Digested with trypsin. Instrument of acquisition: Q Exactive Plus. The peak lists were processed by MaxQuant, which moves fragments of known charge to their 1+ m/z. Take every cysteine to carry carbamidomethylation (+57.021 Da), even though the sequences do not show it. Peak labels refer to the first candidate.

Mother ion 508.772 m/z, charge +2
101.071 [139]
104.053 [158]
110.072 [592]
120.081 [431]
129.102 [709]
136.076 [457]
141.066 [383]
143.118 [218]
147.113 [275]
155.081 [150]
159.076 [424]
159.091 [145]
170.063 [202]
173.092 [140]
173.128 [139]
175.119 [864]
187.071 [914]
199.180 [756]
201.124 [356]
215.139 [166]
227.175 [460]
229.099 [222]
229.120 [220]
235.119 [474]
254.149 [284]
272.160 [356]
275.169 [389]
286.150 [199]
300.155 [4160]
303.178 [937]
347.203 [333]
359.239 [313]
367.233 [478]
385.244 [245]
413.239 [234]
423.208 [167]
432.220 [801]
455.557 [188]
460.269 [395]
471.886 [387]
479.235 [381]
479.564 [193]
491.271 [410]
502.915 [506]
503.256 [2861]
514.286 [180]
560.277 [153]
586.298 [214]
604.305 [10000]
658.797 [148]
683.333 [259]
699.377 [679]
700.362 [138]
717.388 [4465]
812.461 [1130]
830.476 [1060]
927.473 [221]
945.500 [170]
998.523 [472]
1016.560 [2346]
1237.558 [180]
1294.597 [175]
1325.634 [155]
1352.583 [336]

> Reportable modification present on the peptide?
None to report.

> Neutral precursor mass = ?
1015.529 Da, from (m/z − 1.00728) × 2.

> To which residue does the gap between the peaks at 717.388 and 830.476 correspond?
Spacing 113.088 -> leucine or isoleucine (L/I), residue mass 113.084.

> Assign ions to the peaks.
101.071 [imm(Q)], 155.081 [int(TA-H2O)], 159.076 [a2], 173.092 [int(TA)], 175.119 [y1], 187.071 [b2], 199.180 [int(LL-CO)], 201.124 [int(DL-CO)], 215.139 [int(LT)], 227.175 [int(LL)], 229.120 [int(DL)], 272.160 [a3], 286.150 [y2-NH3], 300.155 [b3], 303.178 [y2], 385.244 [a4], 413.239 [b4], 432.220 [y3], 503.256 [y4], 514.286 [b5], 586.298 [y5-H2O], 604.305 [y5], 699.377 [y6-H2O], 700.362 [y6-NH3], 717.388 [y6], 812.461 [y7-H2O], 830.476 [y7], 945.500 [y8]

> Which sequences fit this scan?
ADLLTAEQR
Probability correct: 0.99
Other possibilities: n/a

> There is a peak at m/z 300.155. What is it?
m/z 300.155 represents b3, namely the first 3 residues (ADL), charge 1+.

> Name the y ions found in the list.
y1, y2, y3, y4, y5, y6, y7 and y8.